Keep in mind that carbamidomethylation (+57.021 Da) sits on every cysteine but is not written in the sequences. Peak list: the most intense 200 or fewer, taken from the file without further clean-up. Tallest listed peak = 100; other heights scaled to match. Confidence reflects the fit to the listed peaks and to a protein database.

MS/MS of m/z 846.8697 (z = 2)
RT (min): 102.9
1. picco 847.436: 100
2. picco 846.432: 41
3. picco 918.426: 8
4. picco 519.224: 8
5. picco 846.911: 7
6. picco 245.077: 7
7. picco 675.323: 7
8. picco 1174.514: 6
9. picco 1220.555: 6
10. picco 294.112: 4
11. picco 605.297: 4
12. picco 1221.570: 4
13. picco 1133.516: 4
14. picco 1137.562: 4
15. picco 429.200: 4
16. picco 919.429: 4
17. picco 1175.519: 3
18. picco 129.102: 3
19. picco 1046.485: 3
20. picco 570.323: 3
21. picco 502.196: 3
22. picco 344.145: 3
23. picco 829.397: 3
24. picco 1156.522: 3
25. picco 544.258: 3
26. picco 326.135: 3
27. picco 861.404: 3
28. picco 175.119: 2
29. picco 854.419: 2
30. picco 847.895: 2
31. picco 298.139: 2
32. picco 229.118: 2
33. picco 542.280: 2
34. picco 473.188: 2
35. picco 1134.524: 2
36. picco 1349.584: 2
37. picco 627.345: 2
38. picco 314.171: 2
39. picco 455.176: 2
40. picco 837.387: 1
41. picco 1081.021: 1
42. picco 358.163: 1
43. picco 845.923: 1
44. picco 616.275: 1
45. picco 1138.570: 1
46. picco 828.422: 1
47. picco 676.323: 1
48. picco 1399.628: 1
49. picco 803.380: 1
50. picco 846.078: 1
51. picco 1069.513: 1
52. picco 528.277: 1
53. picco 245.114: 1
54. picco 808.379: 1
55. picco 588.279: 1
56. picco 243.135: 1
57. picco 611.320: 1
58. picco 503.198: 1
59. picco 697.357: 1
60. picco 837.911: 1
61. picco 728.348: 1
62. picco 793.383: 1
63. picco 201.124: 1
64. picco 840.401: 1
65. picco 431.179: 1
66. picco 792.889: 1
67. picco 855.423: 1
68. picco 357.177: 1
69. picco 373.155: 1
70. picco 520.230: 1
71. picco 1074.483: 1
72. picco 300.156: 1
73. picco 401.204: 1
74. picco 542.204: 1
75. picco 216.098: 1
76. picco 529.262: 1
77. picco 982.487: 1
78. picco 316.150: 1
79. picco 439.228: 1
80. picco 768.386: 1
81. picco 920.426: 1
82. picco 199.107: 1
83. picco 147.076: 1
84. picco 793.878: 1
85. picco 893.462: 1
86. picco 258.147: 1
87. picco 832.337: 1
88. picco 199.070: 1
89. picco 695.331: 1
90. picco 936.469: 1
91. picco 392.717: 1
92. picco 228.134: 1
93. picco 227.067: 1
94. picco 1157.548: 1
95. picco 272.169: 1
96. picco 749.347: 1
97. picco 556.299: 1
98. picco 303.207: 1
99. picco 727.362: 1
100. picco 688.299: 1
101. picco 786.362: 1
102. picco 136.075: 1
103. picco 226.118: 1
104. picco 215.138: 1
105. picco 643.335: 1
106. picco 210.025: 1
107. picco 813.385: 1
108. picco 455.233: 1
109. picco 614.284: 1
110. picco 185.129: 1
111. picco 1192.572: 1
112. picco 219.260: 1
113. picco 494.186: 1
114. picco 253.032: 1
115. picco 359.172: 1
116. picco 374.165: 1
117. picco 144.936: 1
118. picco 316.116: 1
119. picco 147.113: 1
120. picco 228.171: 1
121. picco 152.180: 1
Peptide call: EDVESSQGWRPQM[+15.9949]Q
Assignment confidence: 99%
Molecular formula: C69H105N21O27S | Mass error: +2.3 ppm | Matched intensity: 28% | Bonds covered: 11 of 13 | Precursor neutral mass: 1691.725 Da | Termini: one end was not made by the enzyme
Fragment annotation: y(1) = 147.076; internal VE-CO = 201.124; internal SQ = 216.098; internal PQ = 226.118; b(2)-H2O = 227.067; internal VE = 229.118; b(2) = 245.077; y(2) = 294.112; a(3) = 316.150; b(3)-H2O = 326.135; b(3) = 344.145; internal PQM[+15.9949] = 373.155; internal DVES = 431.179; b(4)-H2O = 455.176; b(4) = 473.188; y(4)-NH3 = 502.196; y(4)-NH3 13C = 503.198; y(4) = 519.224; y(4) 13C = 520.230; y(5) = 675.323; y(5) 13C = 676.323; b(8) = 832.337; y(6) = 861.404; y(7) = 918.426; y(7) 13C = 919.429; y(7) 13C2 = 920.426; y(8)-CH4SO = 982.487; y(8) = 1046.485; y(9)-CH4SO = 1069.513; y(9) = 1133.516; y(9) 13C = 1134.524; b(10) = 1174.514; b(10) 13C = 1175.519; y(10) = 1220.555; y(11) = 1349.584; b(12) = 1399.628

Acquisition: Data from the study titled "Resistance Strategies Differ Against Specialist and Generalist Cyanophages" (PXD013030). Conditions of this sample: organism: Synechococcus; treatment: cyanophage infection. enzyme=trypsin. MS instrument: Q Exactive | fragmentation: HCD.